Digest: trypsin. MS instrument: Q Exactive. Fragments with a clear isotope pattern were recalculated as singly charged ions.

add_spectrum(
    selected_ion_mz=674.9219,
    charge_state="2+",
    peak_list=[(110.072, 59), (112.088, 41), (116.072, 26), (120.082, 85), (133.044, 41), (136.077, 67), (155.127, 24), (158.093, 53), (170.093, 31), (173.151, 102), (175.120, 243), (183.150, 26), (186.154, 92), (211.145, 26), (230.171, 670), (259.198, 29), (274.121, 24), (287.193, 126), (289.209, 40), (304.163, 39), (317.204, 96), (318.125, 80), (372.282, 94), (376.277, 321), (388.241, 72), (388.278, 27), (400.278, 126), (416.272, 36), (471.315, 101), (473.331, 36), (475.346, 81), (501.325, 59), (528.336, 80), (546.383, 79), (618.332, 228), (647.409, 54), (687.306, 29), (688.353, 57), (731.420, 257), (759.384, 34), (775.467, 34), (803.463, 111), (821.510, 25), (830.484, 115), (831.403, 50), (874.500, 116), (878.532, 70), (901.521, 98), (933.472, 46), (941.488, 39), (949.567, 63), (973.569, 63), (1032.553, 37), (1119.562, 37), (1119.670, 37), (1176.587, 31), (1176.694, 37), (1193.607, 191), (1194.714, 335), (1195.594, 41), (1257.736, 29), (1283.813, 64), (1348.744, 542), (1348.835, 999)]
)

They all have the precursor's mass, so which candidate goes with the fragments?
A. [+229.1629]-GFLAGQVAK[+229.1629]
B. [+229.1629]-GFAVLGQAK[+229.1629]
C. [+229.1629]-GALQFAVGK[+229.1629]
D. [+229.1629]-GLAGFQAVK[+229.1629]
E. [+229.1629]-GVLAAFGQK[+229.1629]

[+229.1629]-GLAGFQAVK[+229.1629], listed as D. Count of matched b and y ions: 5 for A, 3 for B, 5 for C, 13 for D and 3 for E.

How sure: 0.99
Explained peaks:
y1 +K[+229.1629] 376.277
y2 +V 475.346
y3 +A 546.383
y5 +FQ 821.510
y6 +G 878.532
y7 +A 949.567
b1 +[+229.1629]-G 287.193
b2 +L 400.278
b3 +A 471.315
b4 +G 528.336
b6 +FQ 803.463
b7 +A 874.500
b8 +V 973.569
a1 259.198
a2 372.282
a6 775.467
precursor 1348.835
imm(F) 120.082
cleaved tag 230.171